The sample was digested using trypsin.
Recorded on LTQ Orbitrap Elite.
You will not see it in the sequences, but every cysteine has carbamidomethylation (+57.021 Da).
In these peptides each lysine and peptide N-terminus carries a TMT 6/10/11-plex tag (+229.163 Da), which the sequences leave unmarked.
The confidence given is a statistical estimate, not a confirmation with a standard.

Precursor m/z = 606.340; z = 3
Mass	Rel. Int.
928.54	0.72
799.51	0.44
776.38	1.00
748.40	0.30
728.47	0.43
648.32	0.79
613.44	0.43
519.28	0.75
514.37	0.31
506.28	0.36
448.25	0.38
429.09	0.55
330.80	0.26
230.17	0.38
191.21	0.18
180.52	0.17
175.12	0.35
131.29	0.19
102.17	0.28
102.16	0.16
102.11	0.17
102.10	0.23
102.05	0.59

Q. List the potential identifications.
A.
* SMAEQIEADVILLR | 99%

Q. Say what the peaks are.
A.
imm(E): 102.05
y1: 175.12
whole tag: 230.17
b2: 448.25
y4: 514.37
b3: 519.28
y5: 613.44
b4: 648.32
y6: 728.47
b5: 776.38
y7: 799.51
y8: 928.54

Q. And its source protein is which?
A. GTP-binding protein 1 (Gtpbp1, D2XV59), residues 122 to 135.

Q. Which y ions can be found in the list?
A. y1, y4, y5, y6, y7 and y8.

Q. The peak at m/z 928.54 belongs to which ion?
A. m/z 928.54 corresponds to y8, i.e. the last 8 residues (EADVILLR), charge 1+.

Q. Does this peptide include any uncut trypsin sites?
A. The peptide contains none.